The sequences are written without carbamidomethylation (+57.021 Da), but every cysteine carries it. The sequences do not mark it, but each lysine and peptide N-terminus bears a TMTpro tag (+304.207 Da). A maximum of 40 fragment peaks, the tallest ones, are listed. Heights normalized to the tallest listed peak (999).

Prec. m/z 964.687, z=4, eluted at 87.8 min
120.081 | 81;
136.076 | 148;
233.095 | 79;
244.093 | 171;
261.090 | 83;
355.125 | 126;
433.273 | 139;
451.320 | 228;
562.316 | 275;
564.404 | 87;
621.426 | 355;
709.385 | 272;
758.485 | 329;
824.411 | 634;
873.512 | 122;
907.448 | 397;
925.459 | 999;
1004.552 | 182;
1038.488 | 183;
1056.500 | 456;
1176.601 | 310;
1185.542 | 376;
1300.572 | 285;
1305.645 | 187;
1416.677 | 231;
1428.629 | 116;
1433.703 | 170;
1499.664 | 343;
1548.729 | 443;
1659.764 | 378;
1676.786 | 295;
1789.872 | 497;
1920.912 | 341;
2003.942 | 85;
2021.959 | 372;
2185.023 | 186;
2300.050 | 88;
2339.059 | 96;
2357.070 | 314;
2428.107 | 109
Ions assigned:
451.320 y1
564.404 y2
621.426 y3
758.485 y4
873.512 y5
1004.552 y6
1176.601 y8
1305.645 y9
1433.703 y10
1548.729 y11
1676.786 y12
1789.872 y13
1920.912 y14
2021.959 y15
2185.023 y16
2300.050 y17
2357.070 y18
2428.107 y19
433.273 b1
562.316 b2
709.385 b3
824.411 b4
925.459 b5
1056.500 b6
1185.542 b7
1300.572 b8
1428.629 b9
1499.664 b10
1416.677 y10-NH3
1659.764 y12-NH3
2003.942 y15-H2O
2339.059 y18-H2O
907.448 b5-H2O
1038.488 b6-H2O
233.095 internal TM
244.093 internal DQ
261.090 internal ME
120.081 F immonium
136.076 Y immonium
Leading candidate: QEFDTMEDQAGDYTMLQDQEGDMDHGLK - confident, 99%
Modified residues: only the fixed ones | Molecular formula: C149[13C]14H249N37[15N]4O60S3 | Bond coverage: 26 of 27 | Measured neutral mass: 3854.719 Da | Stretches of unproven order: G21-D22

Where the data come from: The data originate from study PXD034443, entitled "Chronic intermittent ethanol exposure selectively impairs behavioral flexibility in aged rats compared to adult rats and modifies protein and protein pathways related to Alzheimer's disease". Organism of origin: Rattus norvegicus. Conditions of this sample: material: hippocampus; time: young adult (8 weeks old at start); tmt mix: ethanol gavage and water gavage rats; fraction: 7. Proteins were cut into peptides with trypsin. For these measurements the instrument was Q Exactive HF.